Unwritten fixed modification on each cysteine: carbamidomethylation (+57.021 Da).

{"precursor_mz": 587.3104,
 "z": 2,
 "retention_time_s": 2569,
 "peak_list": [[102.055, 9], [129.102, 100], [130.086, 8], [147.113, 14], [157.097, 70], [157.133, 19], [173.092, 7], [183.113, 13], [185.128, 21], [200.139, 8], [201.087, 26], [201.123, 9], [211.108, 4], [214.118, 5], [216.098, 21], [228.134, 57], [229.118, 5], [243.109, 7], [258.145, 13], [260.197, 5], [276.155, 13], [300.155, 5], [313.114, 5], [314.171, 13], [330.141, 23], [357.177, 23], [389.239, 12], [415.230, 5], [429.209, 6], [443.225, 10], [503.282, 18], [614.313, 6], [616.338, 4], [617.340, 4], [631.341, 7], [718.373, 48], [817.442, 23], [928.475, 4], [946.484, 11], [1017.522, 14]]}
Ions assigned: y1 (147.113) | y2 (276.155) | y3 (389.239) | y4 (503.282) | y5 (631.341) | y6 (718.373) | y7 (817.442) | y8 (946.484) | y9 (1017.522) | b1 (157.097) | b2 (228.134) | b3 (357.177) | y1-NH3 (130.086) | y2-H2O (258.145) | y5-NH3 (614.313) | y8-H2O (928.475) | a1 (129.102) | a2 (200.139) | AE-CO internal (173.092) | AE internal (201.087) | EV-CO internal (201.123) | EV-H2O internal (211.108) | SQ internal (216.098) | EV internal (229.118) | QN internal (243.109) | AEV internal (300.155) | SQN internal (330.141) | VSQN internal (429.209) | SQNI internal (443.225) | imm E (102.055)
Candidate peptides:
* [Carbamyl]-LAEVSQNIEK (confidence 99%)
Formula: C49H84N14O19 | Calculated monoisotopic mass: 1172.6037 Da | Precursor mass error: +2.2 ppm | Taxon: Homo sapiens | Measured neutral mass: 1172.606 Da | Order taken from the database: none

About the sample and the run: Sample: Homo sapiens. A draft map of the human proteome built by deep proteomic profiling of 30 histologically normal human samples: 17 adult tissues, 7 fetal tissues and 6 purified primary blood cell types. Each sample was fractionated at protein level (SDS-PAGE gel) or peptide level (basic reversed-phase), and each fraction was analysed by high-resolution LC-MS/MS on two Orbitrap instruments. Sample details: clinical group: histologically normal; time: adult; material: CD4+ T cells; extract: basic reversed-phase peptide fractionation; method: basic reversed-phase fractionation, LTQ Orbitrap Velos; fraction: 19. Digestion enzyme: trypsin. Fragmentation was done with HCD.